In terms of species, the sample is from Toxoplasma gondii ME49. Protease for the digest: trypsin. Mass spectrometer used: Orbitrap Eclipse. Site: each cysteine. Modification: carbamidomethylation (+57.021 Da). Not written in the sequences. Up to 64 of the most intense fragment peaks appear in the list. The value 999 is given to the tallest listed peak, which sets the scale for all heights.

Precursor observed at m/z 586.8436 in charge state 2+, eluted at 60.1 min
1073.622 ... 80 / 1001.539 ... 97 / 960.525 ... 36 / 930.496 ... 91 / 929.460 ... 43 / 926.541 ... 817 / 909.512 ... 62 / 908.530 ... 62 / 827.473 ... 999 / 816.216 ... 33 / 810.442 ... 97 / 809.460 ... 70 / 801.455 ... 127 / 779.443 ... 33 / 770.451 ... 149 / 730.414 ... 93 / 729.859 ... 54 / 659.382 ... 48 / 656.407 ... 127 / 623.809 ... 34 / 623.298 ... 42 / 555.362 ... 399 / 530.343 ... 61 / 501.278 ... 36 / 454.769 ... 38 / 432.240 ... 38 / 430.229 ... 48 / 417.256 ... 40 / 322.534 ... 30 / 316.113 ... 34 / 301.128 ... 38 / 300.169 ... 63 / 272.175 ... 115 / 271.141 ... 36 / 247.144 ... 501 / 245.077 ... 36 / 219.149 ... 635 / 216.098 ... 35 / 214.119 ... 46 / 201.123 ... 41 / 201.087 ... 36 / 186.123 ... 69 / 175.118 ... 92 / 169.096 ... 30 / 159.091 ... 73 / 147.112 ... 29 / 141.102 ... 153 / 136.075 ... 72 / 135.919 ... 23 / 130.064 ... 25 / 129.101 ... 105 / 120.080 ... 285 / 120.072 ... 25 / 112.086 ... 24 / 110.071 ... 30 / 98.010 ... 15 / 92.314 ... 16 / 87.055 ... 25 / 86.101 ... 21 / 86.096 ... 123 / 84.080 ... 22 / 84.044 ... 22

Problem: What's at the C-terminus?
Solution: R (arginine).

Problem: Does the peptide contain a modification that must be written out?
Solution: Nope.

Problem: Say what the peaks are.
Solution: y1 +R (175.12), y5 (555.36), y6 +T (656.41), y7 +N (770.45), y8 +G (827.47), y9 +V (926.54), b2 +VF (247.14), y8-H2O (809.46), y9-H2O (908.53), y9-NH3 (909.51), y9-H2O²⁺ (454.77), b8-H2O (810.44), a2 (219.15), internal-NT (216.10), internal-VGN (271.14), imm L/I (86.10), imm N (87.06), imm R-NH3 (112.09), imm F (120.08)

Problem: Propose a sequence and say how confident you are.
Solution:
1. VFVGNTPLAVR | 99%
Probably co-isolated: LWNVDEAEAAEIKNR, 3+, precursor 586.63. Ions: b2 (300.17), y3 (417.26), y4 (530.34), y5 (659.38), y7 (801.46), y8 (930.50), y9 (1001.54)